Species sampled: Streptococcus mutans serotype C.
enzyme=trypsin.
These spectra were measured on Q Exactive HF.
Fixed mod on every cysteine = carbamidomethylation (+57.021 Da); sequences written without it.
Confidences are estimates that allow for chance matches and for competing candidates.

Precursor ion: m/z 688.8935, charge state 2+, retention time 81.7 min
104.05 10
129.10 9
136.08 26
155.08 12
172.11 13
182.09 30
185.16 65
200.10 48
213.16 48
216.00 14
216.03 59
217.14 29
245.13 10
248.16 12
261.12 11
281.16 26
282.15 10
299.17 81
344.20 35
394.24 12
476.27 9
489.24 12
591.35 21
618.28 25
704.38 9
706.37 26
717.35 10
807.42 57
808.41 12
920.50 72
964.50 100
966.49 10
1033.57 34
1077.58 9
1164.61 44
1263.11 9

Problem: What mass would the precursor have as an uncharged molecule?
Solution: First m/z − 1.00728, then × 2: 1375.772 Da.

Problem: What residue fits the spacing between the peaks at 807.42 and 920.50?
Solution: The gap comes to 113.08. The residue that fits is leucine or isoleucine (L/I), residue mass 113.08.

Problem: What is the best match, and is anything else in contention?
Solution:
1. LVMLLTDTTTIR: 99%

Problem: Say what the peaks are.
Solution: immonium M at 104.05 | a2 at 185.16 | b2 at 213.16 | internal ML-CO at 217.14 | internal ML at 245.13 | b3 at 344.20 | y5 at 591.35 | y6 at 706.37 | y7 at 807.42 | y8 at 920.50 | y9 at 1033.57 | y10 at 1164.61
Probably co-isolated: QAVIPYLDEVTK, 2+, precursor 688.38. Ions: b2 at 200.10 | y2 at 248.16 | b3 at 299.17 | y4 at 476.27 | y6 at 704.38 | y8 at 964.50 | y9 at 1077.58